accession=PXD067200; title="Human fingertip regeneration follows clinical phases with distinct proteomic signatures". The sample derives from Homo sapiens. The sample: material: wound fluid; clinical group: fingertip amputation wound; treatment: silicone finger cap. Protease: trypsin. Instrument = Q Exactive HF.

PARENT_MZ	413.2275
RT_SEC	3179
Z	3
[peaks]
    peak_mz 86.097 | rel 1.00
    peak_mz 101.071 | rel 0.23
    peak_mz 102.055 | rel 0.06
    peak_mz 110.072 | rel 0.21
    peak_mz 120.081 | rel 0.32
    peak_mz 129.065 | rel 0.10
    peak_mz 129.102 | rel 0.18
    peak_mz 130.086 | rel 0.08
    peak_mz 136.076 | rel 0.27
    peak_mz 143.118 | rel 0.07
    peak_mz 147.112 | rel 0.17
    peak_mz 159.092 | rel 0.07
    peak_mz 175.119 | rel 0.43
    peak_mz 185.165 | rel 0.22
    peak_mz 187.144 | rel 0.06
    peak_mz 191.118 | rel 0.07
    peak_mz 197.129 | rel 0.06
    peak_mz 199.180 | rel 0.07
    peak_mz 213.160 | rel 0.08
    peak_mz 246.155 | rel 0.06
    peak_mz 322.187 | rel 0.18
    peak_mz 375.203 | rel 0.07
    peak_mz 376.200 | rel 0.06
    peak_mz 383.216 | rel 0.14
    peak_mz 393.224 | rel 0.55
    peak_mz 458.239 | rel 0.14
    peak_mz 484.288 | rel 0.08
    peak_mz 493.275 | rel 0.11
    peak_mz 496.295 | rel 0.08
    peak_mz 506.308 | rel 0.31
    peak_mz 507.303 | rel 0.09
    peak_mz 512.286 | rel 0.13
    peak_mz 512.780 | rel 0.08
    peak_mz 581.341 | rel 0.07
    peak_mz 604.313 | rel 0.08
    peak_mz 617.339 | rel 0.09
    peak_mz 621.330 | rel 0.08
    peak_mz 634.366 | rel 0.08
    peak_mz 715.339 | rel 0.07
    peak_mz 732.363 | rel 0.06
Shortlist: {"[Delta:H(2)C(2)]-KGYTQQLAFR": "40%"}
Neutral mass: 1236.661 Da
Peak identities: Imm-L/I (86.10); Imm-Q (101.07); Imm-F (120.08); Imm-Y (136.08); y1 (175.12); y2 (322.19); b3 (375.20); y3-NH3 (376.20); y3 (393.22); b4-H2O (458.24); y4 (506.31); b5 (604.31); y5-NH3 (617.34); y5 (634.37); b6-NH3 (715.34); b6 (732.36)